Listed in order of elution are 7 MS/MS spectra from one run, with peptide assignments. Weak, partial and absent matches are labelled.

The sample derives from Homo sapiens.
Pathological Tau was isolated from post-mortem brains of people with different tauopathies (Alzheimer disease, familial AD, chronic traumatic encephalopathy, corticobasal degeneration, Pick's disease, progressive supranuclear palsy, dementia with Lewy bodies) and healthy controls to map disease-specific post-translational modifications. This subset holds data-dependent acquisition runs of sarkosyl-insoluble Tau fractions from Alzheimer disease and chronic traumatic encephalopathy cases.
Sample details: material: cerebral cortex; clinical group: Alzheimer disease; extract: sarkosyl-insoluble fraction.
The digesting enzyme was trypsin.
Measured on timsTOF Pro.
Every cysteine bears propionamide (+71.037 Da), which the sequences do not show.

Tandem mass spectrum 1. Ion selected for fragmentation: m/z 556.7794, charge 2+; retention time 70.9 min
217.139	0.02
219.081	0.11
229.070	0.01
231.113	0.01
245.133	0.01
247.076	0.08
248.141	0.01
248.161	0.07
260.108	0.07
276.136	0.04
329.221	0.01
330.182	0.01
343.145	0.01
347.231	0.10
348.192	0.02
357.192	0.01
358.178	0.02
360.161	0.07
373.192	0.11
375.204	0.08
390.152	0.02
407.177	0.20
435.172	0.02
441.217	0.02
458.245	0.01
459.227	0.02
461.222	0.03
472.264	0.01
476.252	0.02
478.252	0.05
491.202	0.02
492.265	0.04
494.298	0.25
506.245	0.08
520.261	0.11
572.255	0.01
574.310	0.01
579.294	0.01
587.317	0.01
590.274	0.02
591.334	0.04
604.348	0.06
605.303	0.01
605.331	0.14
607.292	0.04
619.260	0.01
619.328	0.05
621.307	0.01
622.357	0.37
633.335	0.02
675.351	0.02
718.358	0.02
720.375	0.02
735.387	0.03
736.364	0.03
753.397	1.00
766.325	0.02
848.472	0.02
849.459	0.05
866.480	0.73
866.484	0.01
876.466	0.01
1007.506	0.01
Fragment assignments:
- y2, 248.161
- y3, 347.231
- y4, 494.298
- y5, 622.357
- y6, 753.397
- y7, 866.480
- b2, 247.076
- b3, 360.161
- b4, 491.202
- b5, 619.260
- b6, 766.325
- y3-H2O, 329.221
- y5-H2O, 604.348
- y5-NH3, 605.331
- y6-H2O, 735.387
- y6-NH3, 736.364
- y7-H2O, 848.472
- y7-NH3, 849.459
- a2, 219.081
- int. ML-CO, 217.139
- int. ML, 245.133
- int. QF-CO, 248.141
- int. MQ, 260.108
- int. QF, 276.136
- int. FVT-H2O, 330.182
- int. FVT, 348.192
- int. LMQ, 373.192
- int. QFV, 375.204
- int. MQF, 407.177
- int. QFVT, 476.252
- int. MQFV, 506.245
- int. LMQF, 520.261
Sequence: DMLMQFVTK
How sure: 99%
Also possible: none close
Error: +3.3 ppm | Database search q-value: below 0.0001 | Neutral mass: 1111.544 Da

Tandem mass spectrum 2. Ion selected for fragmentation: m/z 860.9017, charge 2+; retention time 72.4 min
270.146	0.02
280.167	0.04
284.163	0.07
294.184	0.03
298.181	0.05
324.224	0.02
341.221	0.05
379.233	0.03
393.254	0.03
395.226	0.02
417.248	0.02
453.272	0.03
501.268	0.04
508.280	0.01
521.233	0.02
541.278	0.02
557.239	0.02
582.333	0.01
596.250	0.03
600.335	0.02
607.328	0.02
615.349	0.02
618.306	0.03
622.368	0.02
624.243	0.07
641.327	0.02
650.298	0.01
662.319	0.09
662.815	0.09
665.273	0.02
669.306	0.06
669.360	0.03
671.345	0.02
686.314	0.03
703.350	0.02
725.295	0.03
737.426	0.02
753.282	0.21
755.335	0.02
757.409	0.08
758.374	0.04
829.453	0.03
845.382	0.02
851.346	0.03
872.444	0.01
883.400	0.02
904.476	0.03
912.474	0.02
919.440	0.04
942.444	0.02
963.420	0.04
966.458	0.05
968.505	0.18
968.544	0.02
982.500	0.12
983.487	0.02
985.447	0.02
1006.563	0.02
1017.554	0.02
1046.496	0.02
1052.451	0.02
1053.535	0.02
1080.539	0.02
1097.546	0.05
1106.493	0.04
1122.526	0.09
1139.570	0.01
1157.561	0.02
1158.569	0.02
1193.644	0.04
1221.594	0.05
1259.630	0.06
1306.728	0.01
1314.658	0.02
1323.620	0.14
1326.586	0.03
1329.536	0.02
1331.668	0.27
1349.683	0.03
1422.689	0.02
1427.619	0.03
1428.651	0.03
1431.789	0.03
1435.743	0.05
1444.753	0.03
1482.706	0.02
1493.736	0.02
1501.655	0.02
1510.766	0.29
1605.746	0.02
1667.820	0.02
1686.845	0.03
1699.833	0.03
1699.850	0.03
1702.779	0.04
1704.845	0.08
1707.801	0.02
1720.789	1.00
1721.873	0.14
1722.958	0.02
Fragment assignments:
- y2, 294.184
- y3, 393.254
- y4, 508.280
- y5, 671.345
- y6, 758.374
- y8, 968.505
- y9, 1097.546
- y11, 1331.668
- b5, 624.243
- b6, 753.282
- b8, 963.420
- b12, 1427.619
- y9-NH3, 1080.539
- y11-NH3, 1314.658
- y12-H2O, 1428.651
- a5, 596.250
- a6, 725.295
- prec, 1720.789
Sequence: [Gln->pyro-Glu]-QYDPHEPISYDVFK
How sure: 99%
Also possible: none close
Error: +6.3 ppm | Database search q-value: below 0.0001 | Neutral mass: 1719.789 Da

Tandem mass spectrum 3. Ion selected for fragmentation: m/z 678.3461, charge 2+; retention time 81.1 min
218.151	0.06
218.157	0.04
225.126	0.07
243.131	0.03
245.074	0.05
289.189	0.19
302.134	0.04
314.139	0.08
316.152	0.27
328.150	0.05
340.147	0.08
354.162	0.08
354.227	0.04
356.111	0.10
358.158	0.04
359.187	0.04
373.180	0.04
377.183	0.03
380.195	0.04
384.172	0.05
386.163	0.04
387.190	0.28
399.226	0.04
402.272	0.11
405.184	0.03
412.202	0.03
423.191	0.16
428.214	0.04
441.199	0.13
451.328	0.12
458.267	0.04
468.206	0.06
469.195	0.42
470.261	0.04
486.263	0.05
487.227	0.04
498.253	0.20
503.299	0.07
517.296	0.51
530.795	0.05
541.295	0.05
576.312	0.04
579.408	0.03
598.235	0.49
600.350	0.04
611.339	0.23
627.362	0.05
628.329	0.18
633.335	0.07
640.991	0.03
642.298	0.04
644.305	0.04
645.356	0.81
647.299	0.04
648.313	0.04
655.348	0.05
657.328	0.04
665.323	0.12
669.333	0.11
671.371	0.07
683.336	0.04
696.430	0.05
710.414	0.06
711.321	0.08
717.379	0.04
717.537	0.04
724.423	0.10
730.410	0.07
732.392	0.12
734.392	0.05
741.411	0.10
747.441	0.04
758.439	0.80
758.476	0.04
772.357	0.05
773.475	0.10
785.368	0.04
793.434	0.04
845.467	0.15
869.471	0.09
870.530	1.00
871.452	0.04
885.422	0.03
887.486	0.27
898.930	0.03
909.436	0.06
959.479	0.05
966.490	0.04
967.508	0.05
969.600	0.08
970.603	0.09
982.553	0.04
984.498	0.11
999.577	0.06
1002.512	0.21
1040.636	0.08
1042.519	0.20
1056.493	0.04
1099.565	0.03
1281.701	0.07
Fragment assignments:
- y2, 218.151
- y3, 289.189
- y4, 402.272
- y5, 517.296
- y6, 645.356
- y7, 758.439
- y8, 887.486
- y9, 1002.512
- b2, 225.126
- b3, 354.162
- b4, 469.195
- b5, 598.235
- b6, 711.321
- y6-NH3, 628.329
- y7-NH3, 741.411
- y8-H2O, 869.471
- y9-H2O, 984.498
- a4, 441.199
- prec-H2O++, 669.333
- int. QDLA, 428.214
- int. LQDL, 470.261
Sequence: [Gln->pyro-Glu]-QLEDELQDLAAK
How sure: 99%
Also possible: none close
Error: +11.8 ppm | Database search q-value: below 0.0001 | Neutral mass: 1354.678 Da

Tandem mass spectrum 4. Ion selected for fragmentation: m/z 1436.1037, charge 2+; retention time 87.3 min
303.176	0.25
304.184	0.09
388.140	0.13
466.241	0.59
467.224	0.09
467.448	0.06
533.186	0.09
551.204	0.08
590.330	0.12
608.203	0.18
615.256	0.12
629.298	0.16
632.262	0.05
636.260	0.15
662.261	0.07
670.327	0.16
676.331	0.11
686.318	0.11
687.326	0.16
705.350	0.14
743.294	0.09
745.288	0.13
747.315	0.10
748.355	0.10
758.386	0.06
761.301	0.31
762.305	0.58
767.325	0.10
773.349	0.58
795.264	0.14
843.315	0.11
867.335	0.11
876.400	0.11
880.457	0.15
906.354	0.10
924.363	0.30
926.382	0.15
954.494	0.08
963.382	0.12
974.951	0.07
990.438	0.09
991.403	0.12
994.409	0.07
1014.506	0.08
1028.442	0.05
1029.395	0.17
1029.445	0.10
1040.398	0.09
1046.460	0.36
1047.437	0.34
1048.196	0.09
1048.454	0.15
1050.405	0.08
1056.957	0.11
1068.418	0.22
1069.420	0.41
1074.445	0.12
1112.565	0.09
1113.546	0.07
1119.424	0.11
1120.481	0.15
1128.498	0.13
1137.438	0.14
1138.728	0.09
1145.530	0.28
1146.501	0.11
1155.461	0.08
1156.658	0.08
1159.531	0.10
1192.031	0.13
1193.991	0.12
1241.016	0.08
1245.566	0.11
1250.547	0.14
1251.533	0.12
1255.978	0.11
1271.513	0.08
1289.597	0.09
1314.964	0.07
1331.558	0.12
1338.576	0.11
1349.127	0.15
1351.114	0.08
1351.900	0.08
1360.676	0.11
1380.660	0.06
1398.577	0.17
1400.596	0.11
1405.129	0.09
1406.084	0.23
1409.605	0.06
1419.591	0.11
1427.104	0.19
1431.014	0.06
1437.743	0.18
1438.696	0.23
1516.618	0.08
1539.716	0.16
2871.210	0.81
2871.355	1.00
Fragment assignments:
- y2, 303.176
- y3, 466.241
- y4, 629.298
- y5, 686.318
- y6, 773.349
- y9, 1046.460
- y10, 1145.530
- y20++, 1120.481
- b5, 632.262
- b6, 761.301
- b7, 924.363
- b9, 1068.418
- b10, 1155.461
- y9-H2O, 1028.442
- y9-NH3, 1029.445
- y10-NH3, 1128.498
- y19-NH3++, 1047.437
- y22-NH3++, 1241.016
- b6-H2O, 743.294
- b7-H2O, 906.354
- b8-H2O, 963.382
- b9-H2O, 1050.405
- b10-H2O, 1137.438
- prec-H2O++, 1427.104
- prec, 2871.210
Sequence: [Gln->pyro-Glu]-QVYEEEYGSSLEDDVVGDTSGYYQR
How sure: 99%
Also possible: none close
Error: -4.0 ppm | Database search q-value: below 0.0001 | Neutral mass: 2870.193 Da

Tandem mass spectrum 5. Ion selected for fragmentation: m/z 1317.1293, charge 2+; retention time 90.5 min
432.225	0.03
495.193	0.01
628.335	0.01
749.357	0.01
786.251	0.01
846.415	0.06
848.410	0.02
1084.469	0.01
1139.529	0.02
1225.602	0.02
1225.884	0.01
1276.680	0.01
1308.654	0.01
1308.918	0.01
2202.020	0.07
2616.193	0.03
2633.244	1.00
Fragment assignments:
- y7, 749.357
- y8, 846.415
- y21, 2202.020
- b4, 432.225
- b6, 628.335
- prec, 2633.244
Sequence: GQFVPVGGTWVEMDGNLPSGEAMVR
How sure: 60%
Also possible: none close
Neutral mass: 2632.244 Da

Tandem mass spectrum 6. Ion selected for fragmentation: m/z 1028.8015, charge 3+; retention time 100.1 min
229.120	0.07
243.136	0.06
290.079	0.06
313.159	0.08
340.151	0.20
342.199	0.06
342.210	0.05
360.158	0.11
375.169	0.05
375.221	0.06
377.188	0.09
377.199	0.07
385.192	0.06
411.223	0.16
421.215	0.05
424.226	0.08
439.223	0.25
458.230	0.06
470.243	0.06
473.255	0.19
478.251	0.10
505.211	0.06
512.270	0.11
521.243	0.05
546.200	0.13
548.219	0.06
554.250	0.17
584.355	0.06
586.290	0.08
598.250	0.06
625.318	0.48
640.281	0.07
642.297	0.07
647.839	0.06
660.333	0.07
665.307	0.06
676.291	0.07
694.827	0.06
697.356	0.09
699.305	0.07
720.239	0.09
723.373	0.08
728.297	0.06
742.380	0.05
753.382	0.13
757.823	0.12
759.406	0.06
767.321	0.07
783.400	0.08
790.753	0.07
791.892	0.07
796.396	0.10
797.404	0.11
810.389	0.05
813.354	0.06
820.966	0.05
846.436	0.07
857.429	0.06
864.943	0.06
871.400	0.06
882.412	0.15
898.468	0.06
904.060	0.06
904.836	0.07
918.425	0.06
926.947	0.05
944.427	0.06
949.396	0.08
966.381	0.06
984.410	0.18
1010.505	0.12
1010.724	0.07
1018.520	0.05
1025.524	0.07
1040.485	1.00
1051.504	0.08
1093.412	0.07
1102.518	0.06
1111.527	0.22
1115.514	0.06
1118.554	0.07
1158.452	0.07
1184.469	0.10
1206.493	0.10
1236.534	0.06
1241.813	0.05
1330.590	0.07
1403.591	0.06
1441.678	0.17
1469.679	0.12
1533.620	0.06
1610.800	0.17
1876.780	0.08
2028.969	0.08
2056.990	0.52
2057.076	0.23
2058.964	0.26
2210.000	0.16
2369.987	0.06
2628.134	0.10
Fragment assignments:
- y3, 377.199
- y4, 478.251
- y5, 625.318
- y5++, 313.159
- y6, 753.382
- y6++, 377.188
- y7, 882.412
- y9, 1040.485
- y10, 1111.527
- y16++, 898.468
- b3, 340.151
- b4, 439.223
- b5, 554.250
- b6, 728.297
- b8, 984.410
- b9, 1158.452
- y22-H2O, 2628.134
- b4-H2O, 421.215
- b8-H2O, 966.381
- int. DCQQ, 546.200
Sequence: [Gln->pyro-Glu]-QVEVDCQQCMLEILDTAGTEQFTAMR
How sure: 99%
Also possible: none close
Error: +3.8 ppm | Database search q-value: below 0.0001 | Neutral mass: 3083.383 Da

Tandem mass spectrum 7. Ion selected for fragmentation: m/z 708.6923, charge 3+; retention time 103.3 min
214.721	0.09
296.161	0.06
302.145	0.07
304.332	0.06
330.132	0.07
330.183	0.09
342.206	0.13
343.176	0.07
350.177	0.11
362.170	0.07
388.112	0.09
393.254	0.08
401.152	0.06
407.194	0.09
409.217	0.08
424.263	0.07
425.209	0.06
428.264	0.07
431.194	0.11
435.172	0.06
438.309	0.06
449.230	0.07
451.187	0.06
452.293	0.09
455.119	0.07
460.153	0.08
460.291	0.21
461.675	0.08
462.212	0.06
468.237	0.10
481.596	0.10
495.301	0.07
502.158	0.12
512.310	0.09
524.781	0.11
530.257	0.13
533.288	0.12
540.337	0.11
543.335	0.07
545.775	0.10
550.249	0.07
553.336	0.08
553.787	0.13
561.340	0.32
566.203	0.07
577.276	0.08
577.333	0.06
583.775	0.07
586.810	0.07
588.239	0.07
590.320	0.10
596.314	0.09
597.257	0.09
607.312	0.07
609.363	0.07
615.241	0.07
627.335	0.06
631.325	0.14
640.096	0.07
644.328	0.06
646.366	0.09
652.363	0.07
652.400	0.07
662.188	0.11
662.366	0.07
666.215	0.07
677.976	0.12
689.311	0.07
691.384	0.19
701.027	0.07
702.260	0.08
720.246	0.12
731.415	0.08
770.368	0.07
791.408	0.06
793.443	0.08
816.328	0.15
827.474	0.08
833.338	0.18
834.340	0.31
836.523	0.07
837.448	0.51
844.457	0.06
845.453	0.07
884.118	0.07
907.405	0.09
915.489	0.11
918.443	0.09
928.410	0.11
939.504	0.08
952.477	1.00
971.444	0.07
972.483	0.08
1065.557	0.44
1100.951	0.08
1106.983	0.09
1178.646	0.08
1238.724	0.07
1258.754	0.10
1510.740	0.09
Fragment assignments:
- y4, 460.291
- y5, 561.340
- y7, 837.448
- y8, 952.477
- y9, 1065.557
- y9++, 533.288
- y10, 1178.646
- y11++, 646.366
- b7, 720.246
- b8, 833.338
- y5-H2O, 543.335
- y6-NH3, 691.384
- b5-H2O, 502.158
- b9-H2O, 928.410
- int. EAE, 330.132
- int. ILD, 342.206
Sequence: GDMSEAELLILDEFTTLAR
How sure: 90%
Also possible: none close
Error: +4.4 ppm | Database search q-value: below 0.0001 | Neutral mass: 2123.055 Da